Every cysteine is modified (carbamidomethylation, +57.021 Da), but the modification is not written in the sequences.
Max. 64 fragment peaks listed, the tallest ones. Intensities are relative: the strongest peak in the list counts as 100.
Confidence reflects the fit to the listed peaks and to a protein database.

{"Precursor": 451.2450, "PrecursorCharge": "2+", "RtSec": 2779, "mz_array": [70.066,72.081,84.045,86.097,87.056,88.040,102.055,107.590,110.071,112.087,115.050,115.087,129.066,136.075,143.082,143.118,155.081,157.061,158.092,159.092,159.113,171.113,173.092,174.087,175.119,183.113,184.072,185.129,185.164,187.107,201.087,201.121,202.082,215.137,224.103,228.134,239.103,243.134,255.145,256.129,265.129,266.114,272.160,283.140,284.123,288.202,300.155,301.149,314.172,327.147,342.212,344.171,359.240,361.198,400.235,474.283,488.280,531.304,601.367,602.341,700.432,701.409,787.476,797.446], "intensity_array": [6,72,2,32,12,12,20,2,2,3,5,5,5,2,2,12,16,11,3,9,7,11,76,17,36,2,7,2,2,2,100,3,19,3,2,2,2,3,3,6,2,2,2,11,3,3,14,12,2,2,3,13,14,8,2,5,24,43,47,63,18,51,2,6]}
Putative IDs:
1) AEVAGLWR (confidence 90%)
Mods: none; Molecular formula: C41H64N12O11; Calculated monoisotopic mass: 900.4818 Da; Explained intensity: 65%; Backbone bonds with an ion: 6 of 7; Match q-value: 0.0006; Protein: Probable cell division protein WhiA (whiA, A0AAJ5VDP6); Neutral mass: 900.475 Da
Assignments: imm V (72.081), imm E-H2O (84.045), imm L/I (86.097), imm E (102.055), imm R-NH3 (112.087), int(AG) (129.066), int(VA-CO) (143.118), y1-NH3 (158.092), imm W (159.092), int(VA) (171.113), a2 (173.092), y1 (175.119), b2 (201.087), int(VAG) (228.134), a3 (272.160), b3 (300.155), y2-NH3 (344.171), y2 (361.198), y3 (474.283), y4 (531.304), y5 (602.341), y6 (701.409)
Another precursor seems to contribute: NSVLEALR (2+, m/z 451.26): b2 (202.082), y2 (288.202), b3 (301.149), y3 (359.240), y4 (488.280), y5 (601.367), y6 (700.432)

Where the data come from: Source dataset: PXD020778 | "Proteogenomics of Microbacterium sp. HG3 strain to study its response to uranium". Organism: Microbacterium sp. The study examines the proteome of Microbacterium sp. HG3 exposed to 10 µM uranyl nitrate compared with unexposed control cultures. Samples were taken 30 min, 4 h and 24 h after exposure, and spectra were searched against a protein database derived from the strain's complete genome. Sample details: strain: HG3. The proteins underwent trypsin digestion. The mass spectrometer was Q Exactive HF.